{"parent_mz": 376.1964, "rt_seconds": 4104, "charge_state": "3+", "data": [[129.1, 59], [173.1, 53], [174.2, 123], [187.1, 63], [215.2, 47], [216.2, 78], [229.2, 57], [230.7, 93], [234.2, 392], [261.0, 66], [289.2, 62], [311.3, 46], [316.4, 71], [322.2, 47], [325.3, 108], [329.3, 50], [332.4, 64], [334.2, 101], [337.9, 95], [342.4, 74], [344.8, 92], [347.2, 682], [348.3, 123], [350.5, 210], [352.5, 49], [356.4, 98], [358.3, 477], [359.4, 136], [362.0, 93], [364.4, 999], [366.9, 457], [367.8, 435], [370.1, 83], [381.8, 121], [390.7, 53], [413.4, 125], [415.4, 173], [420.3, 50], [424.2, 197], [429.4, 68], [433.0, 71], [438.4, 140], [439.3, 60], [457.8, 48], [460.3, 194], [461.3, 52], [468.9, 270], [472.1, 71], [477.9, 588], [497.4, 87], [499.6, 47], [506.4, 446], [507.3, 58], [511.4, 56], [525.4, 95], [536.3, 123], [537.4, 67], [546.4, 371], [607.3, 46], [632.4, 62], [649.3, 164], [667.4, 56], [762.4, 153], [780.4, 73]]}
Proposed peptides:
* DGEHLDLLSK	0.99
Modifications: none
Mass error: +0.7 ppm
Bond coverage: 7 of 9
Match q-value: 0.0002
Protein: Mannitol-specific phosphotransferase enzyme IIA component (mtlF, P0A0D7)
Precursor neutral mass: 1125.567 Da
Annotated peaks: 234.2 y2, 347.2 y3, 174.2 y3^2, 460.3 y4, 230.7 y4^2, 344.8 y6^2, 413.4 y7^2, 477.9 y8^2, 506.4 y9^2, 337.9 y9^3, 173.1 b2, 667.4 b6, 334.2 b6^2, 780.4 b7, 390.7 b7^2, 129.1 y1-18, 216.2 y2-18, 468.9 y8-18^2, 497.4 y9-18^2, 649.3 b6-18, 325.3 b6-18^2, 762.4 b7-18, 381.8 b7-18^2, 438.4 b8-18^2, 461.3 y4 iso1

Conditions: Sample from Staphylococcus aureus subsp. aureus str. Newman. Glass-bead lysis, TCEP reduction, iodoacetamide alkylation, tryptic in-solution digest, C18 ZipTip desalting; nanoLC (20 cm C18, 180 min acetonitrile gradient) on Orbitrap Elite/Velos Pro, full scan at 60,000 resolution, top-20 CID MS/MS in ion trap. The proteins had been digested by trypsin. Frag. method: CID. Low-resolution MS/MS; allow 0.5 m/z on fragment masses.